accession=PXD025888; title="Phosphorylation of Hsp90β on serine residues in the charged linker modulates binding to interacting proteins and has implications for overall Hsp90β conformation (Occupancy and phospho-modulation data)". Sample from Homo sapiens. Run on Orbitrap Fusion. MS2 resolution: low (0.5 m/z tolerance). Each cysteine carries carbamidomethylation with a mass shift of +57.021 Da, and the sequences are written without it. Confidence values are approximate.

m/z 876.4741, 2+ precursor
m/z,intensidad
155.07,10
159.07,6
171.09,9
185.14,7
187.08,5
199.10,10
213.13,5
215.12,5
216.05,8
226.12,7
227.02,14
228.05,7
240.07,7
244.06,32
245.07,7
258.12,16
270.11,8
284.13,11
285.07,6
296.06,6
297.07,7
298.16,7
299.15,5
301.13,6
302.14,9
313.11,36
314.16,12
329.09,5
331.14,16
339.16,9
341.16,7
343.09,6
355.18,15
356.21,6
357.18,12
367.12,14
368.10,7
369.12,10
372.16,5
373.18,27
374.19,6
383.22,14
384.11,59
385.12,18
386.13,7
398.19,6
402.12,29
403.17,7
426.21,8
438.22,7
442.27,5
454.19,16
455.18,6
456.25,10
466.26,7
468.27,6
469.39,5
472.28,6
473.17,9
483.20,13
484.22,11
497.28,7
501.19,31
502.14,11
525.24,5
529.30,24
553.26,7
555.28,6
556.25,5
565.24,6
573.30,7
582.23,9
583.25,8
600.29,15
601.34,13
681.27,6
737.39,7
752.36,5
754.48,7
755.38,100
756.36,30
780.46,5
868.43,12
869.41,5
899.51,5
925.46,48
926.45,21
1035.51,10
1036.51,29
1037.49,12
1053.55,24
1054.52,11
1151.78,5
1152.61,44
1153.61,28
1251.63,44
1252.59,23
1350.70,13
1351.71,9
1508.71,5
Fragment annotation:
155.07: y1
216.05: a2
226.12: b2-H2O
227.02: b2-NH3
244.06: b2
284.13: y2-H2O
302.14: y2
313.11: b3-H2O
331.14: b3
355.18: y3-H2O
373.18: y3
384.11: b4-H2O
402.12: b4
403.17: b4 iso1
454.19: y4-H2O or y9-H2O++
472.28: y4
473.17: a5
483.20: b5-H2O
501.19: b5
502.14: b5 iso1
529.30: y5
582.23: b6-H2O
600.29: b6
681.27: b7-H2O
737.39: y7-H2O
755.38: y7
756.36: y7 iso1
868.43: y8
869.41: y8 iso1
925.46: y9
926.45: y9 iso1
1035.51: y10-H2O
1036.51: y10-NH3
1037.49: y10-NH3 iso1
1053.55: y10
1054.52: y10 iso1
1152.61: y11
1153.61: y11 iso1
1251.63: y12
1252.59: y12 iso1
1350.70: y13
1351.71: y13 iso1
Best match: DQSAVVVQGLPEGVAFK[Label:13C(6)15N(2)], probability 99%
Mods: a heavy SILAC label on K17
Theoretical neutral mass: 1750.9345 Da
Error: -0.5 ppm
Explained intensity: 67%
Bonds covered: 14 of 16
Protein match: General transcription factor II-I (GTF2I, P78347)
Residues: 144-160
Stretches of unproven order: D1-Q2, P11-E12